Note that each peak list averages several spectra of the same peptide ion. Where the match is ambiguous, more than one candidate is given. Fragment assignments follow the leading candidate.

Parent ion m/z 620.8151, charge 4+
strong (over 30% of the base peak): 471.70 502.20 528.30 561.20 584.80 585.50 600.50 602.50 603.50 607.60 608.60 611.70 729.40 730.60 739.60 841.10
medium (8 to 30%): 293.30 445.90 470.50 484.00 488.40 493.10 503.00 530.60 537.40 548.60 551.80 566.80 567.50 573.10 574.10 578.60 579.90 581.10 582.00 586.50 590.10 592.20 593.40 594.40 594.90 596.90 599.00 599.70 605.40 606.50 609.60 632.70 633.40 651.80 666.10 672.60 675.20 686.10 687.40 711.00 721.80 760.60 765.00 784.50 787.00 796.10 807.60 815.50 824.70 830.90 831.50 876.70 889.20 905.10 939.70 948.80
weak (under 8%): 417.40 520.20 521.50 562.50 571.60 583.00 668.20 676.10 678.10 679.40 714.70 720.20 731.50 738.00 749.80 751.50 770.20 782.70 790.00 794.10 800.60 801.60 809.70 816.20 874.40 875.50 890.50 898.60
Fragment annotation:
mz,ion
417.40,b7 2+
445.90,b8 2+
488.40,y4
502.20,b9 2+
561.20,b15 3+
584.80,b16 3+
585.50,y5
586.50,y5 isotope
590.10,y11 2+
651.80,b12 2+
672.60,y6
675.20,y13 2+
729.40,y7
739.60,y14 2+
784.50,b14 2+
796.10,y15 2+
800.60,y8
824.70,y16 2+
841.10,b15 2+
876.70,b16 2+
890.50,b8
905.10,b17 2+
948.80,b18 2+
Likeliest peptide: NHISSM[Oxidation]M[Oxidation]GIEGLHQIAGSPSILR - 99%
Modifications: oxidation on M6 and oxidation on M7
Formula: C104H174N32O34S2
Explained intensity: 33%
Cleavages seen: 11 of 22
Protein: Uncharacterized dipeptidase C3A11.10c (SPAC3A11.10c, O14124)

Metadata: Sample from Schizosaccharomyces pombe. Peptides were fragmented with CID. The fragment scans are low resolution (about ±0.5 m/z).